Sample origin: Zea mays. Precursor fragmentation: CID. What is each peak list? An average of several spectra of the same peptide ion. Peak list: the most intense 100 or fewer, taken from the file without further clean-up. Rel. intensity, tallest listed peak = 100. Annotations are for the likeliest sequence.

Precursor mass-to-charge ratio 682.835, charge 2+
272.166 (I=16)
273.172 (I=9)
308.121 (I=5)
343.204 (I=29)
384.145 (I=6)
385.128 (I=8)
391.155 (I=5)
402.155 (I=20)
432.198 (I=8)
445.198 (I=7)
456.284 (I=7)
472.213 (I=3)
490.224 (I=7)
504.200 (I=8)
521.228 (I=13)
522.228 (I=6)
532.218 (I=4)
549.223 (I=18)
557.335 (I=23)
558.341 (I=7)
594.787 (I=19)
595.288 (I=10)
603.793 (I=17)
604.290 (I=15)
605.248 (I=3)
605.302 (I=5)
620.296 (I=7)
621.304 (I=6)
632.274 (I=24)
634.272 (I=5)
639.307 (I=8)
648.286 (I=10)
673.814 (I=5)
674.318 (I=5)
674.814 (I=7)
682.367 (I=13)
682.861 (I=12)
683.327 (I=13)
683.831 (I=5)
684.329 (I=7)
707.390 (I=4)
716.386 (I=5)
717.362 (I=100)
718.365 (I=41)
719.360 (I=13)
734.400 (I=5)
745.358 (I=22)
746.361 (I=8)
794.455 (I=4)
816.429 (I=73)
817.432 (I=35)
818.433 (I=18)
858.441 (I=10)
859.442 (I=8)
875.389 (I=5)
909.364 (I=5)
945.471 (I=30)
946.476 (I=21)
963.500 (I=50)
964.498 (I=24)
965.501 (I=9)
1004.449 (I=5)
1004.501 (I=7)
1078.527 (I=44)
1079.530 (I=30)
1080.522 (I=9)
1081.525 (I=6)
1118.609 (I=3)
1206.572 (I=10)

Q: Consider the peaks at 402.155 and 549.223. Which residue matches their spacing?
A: With a residue mass of 147.068, phenylalanine (F) matches the gap of 147.068.

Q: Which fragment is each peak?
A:
mz,ion
272.166,y(2)
343.204,y(3)
456.284,y(4)
557.335,y(5)
717.362,y(6)
816.429,y(7)
963.500,y(8)
1078.527,y(9)
1206.572,y(10)
603.793,y(10)++
639.307,y(11)++
402.155,b(4)
549.223,b(5)
648.286,b(6)
909.364,b(8)
945.471,y(8)-H2O
594.787,y(10)-H2O++
384.145,b(4)-H2O
385.128,b(4)-NH3
1004.449,b(9)-H2O
521.228,a(5)
620.296,a(6)
673.814,prec-H2O++
391.155,internal QDF
490.224,internal QDFV
522.228,a(5) iso1
558.341,y(5) iso1
595.288,y(10)-H2O++ iso1
604.290,y(10)++ iso1
674.318,prec-H2O++ iso1
674.814,prec-H2O++ iso2
718.365,y(6) iso1
719.360,y(6) iso2
817.432,y(7) iso1
818.433,y(7) iso2
946.476,y(8)-H2O iso1
964.498,y(8) iso1
965.501,y(8) iso2
1079.530,y(9) iso1
1080.522,y(9) iso2
1081.525,y(9) iso3

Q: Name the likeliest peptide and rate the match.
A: SAQDFVC(cam)TLAPR
Conf.: 99%
Could also be: n/a

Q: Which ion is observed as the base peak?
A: The m/z 717.362 peak is y(6), meaning the last 6 residues (CTLAPR), charge 1+.

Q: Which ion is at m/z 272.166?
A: m/z 272.166 is assigned as y(2), that is, the last 2 residues (PR), charge 1+.